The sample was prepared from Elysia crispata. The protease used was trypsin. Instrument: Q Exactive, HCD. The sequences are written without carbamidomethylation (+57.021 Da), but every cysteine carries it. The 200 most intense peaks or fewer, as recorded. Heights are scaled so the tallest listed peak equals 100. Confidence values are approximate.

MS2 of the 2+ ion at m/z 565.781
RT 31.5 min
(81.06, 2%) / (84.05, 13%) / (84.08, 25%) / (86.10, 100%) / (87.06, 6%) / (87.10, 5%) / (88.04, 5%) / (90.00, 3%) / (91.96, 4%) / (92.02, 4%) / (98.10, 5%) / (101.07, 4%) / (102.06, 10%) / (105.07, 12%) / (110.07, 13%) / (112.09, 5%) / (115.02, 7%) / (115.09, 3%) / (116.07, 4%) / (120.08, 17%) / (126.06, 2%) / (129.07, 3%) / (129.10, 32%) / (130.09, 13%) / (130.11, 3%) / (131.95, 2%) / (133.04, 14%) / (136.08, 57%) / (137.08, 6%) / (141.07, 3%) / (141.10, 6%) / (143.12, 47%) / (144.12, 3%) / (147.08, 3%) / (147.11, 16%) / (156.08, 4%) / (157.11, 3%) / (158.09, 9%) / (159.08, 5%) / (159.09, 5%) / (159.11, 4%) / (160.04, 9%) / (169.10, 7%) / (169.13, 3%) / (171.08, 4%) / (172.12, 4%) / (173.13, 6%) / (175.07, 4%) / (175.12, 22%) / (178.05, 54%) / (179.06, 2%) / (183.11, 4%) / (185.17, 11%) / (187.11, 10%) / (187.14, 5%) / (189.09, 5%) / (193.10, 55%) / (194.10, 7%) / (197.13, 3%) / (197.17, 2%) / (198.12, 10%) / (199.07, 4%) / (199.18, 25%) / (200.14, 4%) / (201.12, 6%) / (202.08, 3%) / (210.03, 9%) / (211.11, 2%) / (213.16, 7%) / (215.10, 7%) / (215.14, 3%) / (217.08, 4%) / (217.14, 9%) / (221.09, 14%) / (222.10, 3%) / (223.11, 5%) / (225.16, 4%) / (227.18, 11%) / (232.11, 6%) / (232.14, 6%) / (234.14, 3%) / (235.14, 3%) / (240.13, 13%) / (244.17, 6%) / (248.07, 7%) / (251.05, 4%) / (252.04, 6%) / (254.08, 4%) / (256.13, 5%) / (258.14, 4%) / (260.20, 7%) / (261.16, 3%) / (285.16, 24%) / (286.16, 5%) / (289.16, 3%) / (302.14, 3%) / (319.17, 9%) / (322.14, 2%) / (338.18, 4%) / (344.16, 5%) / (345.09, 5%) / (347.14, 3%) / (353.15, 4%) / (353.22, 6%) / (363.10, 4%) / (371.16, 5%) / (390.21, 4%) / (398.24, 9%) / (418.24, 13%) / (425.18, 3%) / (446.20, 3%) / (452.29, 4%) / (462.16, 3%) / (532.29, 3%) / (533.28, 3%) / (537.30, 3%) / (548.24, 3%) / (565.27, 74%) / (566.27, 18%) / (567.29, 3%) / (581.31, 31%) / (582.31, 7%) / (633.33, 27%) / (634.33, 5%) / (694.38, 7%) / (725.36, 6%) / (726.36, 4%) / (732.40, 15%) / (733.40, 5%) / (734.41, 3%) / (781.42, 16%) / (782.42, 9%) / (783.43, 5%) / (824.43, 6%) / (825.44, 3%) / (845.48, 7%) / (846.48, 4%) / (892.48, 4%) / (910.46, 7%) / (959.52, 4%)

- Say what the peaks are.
  immonium L/I (86.10) | immonium Y (136.08) | a2 (193.10) | y5 (581.31) | y1 (175.12) | y7 (781.42) | b2 (221.09) | y4 (418.24) | immonium E-H2O (84.05) | immonium E (102.06) | y7 isotope (782.42) | y3 (319.17) | y1-NH3 (158.09) | y6 (694.38) | y5 isotope (582.31) | y8 (910.46) | a2 isotope (194.10) | y2 (232.14) | immonium Y isotope (137.08) | immonium L/I isotope (87.10) | immonium R-NH3 (112.09) | y3-NH3 (302.14) | b2 isotope (222.10) | y1-H2O (157.11) | a3 (322.14)

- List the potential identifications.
  GYESLYVSGR, very likely, 90%